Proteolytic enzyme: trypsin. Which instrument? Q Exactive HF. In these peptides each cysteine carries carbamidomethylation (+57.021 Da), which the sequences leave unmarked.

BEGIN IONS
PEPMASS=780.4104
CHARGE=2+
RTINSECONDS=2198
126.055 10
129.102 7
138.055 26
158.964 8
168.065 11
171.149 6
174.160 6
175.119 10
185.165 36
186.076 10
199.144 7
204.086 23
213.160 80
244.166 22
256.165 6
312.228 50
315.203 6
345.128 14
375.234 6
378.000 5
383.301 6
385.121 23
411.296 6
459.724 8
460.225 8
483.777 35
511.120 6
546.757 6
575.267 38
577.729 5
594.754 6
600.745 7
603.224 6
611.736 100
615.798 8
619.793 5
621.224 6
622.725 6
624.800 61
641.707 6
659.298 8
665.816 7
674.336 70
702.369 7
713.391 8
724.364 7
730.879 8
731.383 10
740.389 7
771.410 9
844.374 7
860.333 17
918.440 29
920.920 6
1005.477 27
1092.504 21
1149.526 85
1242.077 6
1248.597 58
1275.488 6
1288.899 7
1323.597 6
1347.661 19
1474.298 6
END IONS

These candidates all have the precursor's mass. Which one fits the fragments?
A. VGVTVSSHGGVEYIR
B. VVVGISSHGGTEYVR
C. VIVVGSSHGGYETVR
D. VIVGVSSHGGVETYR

Candidate C: VIVVGSSHGGYETVR. A count of matched b and y ions gives 4 for A, 9 for B, 18 for C and 14 for D.

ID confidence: high, 99%
Ions assigned: 171.149 -> internal VV-CO, 175.119 -> y1, 185.165 -> a2, 199.144 -> internal VV, 213.160 -> b2, 256.165 -> internal VVG, 312.228 -> b3, 375.234 -> y3, 383.301 -> a4, 411.296 -> b4, 459.724 -> y8 2+, 460.225 -> y8 2+ isotope, 546.757 -> y10 2+, 575.267 -> y11 2+, 615.798 -> y12-H2O 2+, 624.800 -> y12 2+, 665.816 -> y13-NH3 2+, 674.336 -> y13 2+, 724.364 -> y6, 730.879 -> y14 2+, 731.383 -> y14 2+ isotope, 771.410 -> prec-H2O 2+, 918.440 -> y8, 1005.477 -> y9, 1092.504 -> y10, 1149.526 -> y11, 1248.597 -> y12, 1347.661 -> y13